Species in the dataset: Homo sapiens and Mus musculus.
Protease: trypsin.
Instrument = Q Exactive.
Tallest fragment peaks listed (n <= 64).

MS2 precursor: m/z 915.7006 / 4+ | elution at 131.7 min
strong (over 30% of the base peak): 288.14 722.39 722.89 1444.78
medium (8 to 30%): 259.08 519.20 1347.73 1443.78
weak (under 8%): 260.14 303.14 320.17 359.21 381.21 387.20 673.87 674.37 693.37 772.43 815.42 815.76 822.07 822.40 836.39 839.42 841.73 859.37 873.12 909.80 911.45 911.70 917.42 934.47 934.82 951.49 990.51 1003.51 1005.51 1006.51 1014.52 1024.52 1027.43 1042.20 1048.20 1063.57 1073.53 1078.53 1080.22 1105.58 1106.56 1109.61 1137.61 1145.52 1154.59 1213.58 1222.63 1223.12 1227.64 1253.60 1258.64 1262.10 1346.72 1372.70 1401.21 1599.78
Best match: YRPLYPFSLPYSDFPRPLPHATQGPAATPYHC, probability 90%
PTMs: none; Elemental formula: C173H243N43O44S; Precursor mass error: -2.4 ppm; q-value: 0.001; Species: Homo sapiens; Observed mass: 3658.773 Da
Fragment annotation: 259.08 = y_2, 303.14 = b_2-NH3, 320.17 = b_2, 387.20 = b_6-NH3++, 519.20 = y_4, 693.37 = b_5, 772.43 = b_6-H2O, 815.42 = b_20+++, 815.76 = b_20+++ 13C, 841.73 = y_23+++, 859.37 = y_8, 911.45 = parent-NH3++++, 911.70 = parent-NH3++++ 13C, 934.47 = b_24+++, 990.51 = b_26+++, 1006.51 = b_8-H2O, 1024.52 = b_8, 1027.43 = y_10-NH3, 1080.22 = b_29+++, 1105.58 = b_18++, 1109.61 = a_9, 1137.61 = b_9, 1145.52 = y_11, 1213.58 = y_22++, 1222.63 = b_20++, 1253.60 = y_23-NH3++, 1262.10 = y_23++, 1372.70 = b_23++, 1401.21 = b_24++, 1599.78 = b_13